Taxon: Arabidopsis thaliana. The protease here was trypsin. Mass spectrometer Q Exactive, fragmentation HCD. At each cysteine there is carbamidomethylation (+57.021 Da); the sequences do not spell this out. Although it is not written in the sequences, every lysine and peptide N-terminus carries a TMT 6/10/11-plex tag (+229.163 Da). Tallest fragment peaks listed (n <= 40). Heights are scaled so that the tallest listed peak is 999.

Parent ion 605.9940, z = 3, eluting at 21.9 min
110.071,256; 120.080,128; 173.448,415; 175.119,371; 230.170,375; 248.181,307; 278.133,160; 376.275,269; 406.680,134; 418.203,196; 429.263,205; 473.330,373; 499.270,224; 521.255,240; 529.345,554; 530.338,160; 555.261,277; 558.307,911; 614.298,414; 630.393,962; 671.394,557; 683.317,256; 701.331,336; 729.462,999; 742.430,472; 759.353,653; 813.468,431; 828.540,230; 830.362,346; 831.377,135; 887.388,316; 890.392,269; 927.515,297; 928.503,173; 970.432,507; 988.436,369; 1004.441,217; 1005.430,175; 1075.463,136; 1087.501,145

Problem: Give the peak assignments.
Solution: 175.119 y1; 230.170 tag ion; 499.270 b3; 529.345 y5; 614.298 b4; 630.393 y6; 683.317 b5-18; 701.331 b5; 729.462 y7; 828.540 y8; 830.362 b6; 887.388 b7; 970.432 b8-18; 988.436 b8; 1087.501 b9

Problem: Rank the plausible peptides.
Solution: GPDDSEGTVVTGVVVR
Confidence: firm
Other possibilities: none